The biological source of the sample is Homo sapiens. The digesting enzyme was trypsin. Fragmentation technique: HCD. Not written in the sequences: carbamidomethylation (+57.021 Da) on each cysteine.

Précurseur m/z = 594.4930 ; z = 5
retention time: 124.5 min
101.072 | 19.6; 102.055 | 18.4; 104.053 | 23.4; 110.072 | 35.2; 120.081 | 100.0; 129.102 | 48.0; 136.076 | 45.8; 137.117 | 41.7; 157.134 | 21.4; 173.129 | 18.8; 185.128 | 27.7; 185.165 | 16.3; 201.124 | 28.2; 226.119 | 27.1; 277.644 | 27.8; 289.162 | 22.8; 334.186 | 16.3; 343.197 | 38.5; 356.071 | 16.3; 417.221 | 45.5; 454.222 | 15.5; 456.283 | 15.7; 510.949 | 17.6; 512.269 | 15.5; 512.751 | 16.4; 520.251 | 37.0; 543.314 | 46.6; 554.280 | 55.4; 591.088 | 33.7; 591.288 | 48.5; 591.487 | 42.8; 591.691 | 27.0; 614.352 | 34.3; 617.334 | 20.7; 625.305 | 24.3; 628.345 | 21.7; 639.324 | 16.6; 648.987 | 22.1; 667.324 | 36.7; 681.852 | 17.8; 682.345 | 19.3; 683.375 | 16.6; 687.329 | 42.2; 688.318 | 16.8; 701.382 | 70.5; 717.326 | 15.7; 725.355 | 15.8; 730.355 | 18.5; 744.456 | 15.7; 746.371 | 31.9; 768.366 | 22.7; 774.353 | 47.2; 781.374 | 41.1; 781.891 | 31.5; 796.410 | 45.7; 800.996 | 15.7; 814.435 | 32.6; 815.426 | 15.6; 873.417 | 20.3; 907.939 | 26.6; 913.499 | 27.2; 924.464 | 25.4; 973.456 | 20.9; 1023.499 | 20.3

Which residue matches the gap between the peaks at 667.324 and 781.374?
They sit 114.050 apart, and that matches asparagine (N) (residue mass 114.043).

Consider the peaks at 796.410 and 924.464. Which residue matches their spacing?
The distance between the peaks is 128.054, which fits the residue mass of glutamine (Q), 128.059.

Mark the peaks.
imm Q (101.072); imm E (102.055); imm M (104.053); imm H (110.072); imm F (120.081); y5^2+ (277.644); y3 (289.162); y6^2+ (334.186); y4 (417.221); y8-NH3^2+ (454.222); y9^2+ (512.269); b8^2+ (512.751); b4 (520.251); y5 (554.280); prec-NH3^5+ (591.088); prec-NH3^5+ M+1 (591.288); prec-NH3^5+ M+2 (591.487); prec-NH3^5+ M+3 (591.691); a5 (639.324); y17^3+ (648.987); b5 (667.324); y18^3+ (687.329); b6 (781.374); y7 (796.410); b15^2+ (907.939); y8 (924.464); b16^2+ (973.456)

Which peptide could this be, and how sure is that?
- RDFTFNKDGFRDFPAMVQELHQGGR [firm]

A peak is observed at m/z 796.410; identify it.
The ion at m/z 796.410 is y7, corresponding to the last 7 residues (ELHQGGR), charge 1+.

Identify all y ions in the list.
y3, y4, y5, y6, y7, y8, y9, y17 and y18.

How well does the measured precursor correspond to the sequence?
The computed m/z is 594.4912; the error is therefore +3.0 ppm.